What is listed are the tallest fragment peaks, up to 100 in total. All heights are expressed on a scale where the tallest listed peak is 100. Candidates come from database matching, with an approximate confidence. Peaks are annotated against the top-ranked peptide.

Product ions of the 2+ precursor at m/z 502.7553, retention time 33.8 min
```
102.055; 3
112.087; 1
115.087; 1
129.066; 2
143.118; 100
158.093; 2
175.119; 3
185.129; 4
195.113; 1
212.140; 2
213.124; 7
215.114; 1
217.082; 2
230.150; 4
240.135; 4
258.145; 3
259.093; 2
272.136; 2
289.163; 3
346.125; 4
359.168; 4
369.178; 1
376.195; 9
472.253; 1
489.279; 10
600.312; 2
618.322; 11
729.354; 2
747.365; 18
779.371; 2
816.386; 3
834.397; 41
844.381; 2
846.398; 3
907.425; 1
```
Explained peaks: y_1 175.119; y_3 289.163; y_4 376.195; y_5 489.279; y_6 618.322; y_7 747.365; y_8 834.397; b_2 258.145; y_1-NH3 158.093; y_2-NH3 215.114; y_3-NH3 272.136; y_4-NH3 359.168; y_5-NH3 472.253; y_6-H2O 600.312; y_7-H2O 729.354; y_8-H2O 816.386; b_2-H2O 240.135; b_3-H2O 369.178; a_1 143.118; a_2 230.150; internal SE 217.082; internal EE 259.093; internal SEE 346.125; imm. E 102.055; imm. R-NH3 112.087
Plausible peptides:
#1 (+57.02)-LSEELSGGR: probable, 85%
Precursor error: +2.6 ppm; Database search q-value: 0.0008; Neutral mass: 1003.496 Da

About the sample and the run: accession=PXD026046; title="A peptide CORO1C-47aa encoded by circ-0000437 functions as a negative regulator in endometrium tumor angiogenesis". The biological material was derived from Homo sapiens. Anti-HA or IgG immunoprecipitates digested to peptides; Easy-nLC 1000 C18 nanoLC, 195 min acetonitrile gradient; LTQ Orbitrap Elite positive mode, data-dependent top-10 HCD MS/MS. The protease here was trypsin. Spectra were acquired by HCD fragmentation; the instrument was LTQ Orbitrap Elite.